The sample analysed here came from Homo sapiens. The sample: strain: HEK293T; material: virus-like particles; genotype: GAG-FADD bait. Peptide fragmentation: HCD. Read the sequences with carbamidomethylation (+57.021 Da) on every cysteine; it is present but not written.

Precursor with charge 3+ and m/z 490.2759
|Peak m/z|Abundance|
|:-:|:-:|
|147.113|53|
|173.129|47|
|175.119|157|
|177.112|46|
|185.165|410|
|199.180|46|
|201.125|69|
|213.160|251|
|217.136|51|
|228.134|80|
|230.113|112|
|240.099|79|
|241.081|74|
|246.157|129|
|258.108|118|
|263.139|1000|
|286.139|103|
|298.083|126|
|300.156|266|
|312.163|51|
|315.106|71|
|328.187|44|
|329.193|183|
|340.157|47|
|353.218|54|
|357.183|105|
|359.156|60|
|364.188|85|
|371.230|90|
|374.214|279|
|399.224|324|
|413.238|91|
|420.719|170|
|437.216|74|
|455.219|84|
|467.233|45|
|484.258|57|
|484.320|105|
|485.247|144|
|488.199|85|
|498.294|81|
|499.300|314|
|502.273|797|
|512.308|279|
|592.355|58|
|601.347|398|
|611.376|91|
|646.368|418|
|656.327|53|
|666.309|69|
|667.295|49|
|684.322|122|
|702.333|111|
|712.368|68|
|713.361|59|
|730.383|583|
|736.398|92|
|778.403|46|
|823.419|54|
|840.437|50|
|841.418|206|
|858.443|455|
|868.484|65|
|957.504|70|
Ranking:
1. LVADLVQEVQQAR, probability 0.99
Elemental formula: C63H109N19O21
Theoretical neutral mass: 1467.8045 Da
Mass error: +0.9 ppm
Intensity explained: 58%
Bond coverage: 10 of 12
Protein match: FAS-associated death domain protein (FADD, Q13158)
Protein positions: 172-184
Taxon: Homo sapiens
Order taken from the database: L1-V2, A3-D4
What each peak is:
| m/z | ion |
|---|---|
| 502.273 | y4 |
| 730.383 | y6 |
| 858.443 | y7 |
| 185.165 | a2 |
| 601.347 | y5 |
| 399.224 | b4 |
| 512.308 | b5 |
| 374.214 | y3 |
| 300.156 | internal ADL |
| 213.160 | b2 |
| 841.418 | y7-NH3 |
| 420.719 | y7-H2O++ |
| 175.119 | y1 |
| 485.247 | y4-NH3 |
| 246.157 | y2 |
| 258.108 | internal QE |
| 230.113 | internal QE-CO |
| 286.139 | internal VAD |
| 611.376 | b6 |
| 371.230 | a4 |
| 228.134 | internal VQ |
| 240.099 | internal QE-H2O |
| 957.504 | y8 |
| 712.368 | y6-H2O |
| 868.484 | b8 |
| 713.361 | y6-NH3 |
| 840.437 | y7-H2O |
| 328.187 | internal DLV |